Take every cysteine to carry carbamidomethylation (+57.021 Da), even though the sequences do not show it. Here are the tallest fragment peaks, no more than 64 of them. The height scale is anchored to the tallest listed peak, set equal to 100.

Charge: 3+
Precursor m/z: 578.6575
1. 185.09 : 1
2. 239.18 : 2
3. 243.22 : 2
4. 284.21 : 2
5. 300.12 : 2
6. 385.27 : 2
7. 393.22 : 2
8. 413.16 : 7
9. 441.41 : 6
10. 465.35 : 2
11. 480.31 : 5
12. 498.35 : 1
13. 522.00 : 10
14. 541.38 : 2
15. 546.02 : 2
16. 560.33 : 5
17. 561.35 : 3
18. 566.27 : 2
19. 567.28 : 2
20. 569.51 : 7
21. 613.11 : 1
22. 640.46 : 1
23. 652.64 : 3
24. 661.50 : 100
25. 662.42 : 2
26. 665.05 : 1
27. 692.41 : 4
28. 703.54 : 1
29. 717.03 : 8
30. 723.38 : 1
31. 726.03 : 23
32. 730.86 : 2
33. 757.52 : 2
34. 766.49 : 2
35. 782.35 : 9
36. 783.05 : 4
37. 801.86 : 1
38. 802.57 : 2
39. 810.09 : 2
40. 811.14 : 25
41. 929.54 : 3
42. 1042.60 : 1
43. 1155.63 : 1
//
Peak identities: {"185.09": "y1", "284.21": "b3", "385.27": "a4", "393.22": "y3", "413.16": "b4", "441.41": "y11^3", "465.35": "b8^2", "480.31": "y4", "522.00": "b9^2 or y13^3", "569.51": "b10-H2O^2", "661.50": "y11^2", "692.41": "y6", "717.03": "y12-H2O^2", "726.03": "y12^2", "766.49": "b7", "782.35": "y13^2", "811.14": "y14^2", "929.54": "b8", "1042.60": "b9", "1155.63": "b10"}
First choice: LGLEPQQYILVSAHR[Label:13C(6)15N(4)]
Match confidence: confident
Alternatives: -
Formula: C72[13C]6H126N18[15N]4O22; Backbone bonds with an ion: 11 of 14; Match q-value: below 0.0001; Protein match: Capsular polysaccharide synthesis enzyme CapG (capG, A0A0H3K5M7); Residues: 192-206; Taxon: Staphylococcus aureus; Precursor neutral mass: 1732.951 Da

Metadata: Species sampled: Staphylococcus aureus subsp. aureus str. Newman. Sample conditions: strain: Newman; material: cells; medium: chemically defined medium without methionine; treatment: methionine addition after methionine deprivation; dose: 10 mM methionine. The digesting enzyme was trypsin. Expect fragment mass errors of up to 0.5 m/z.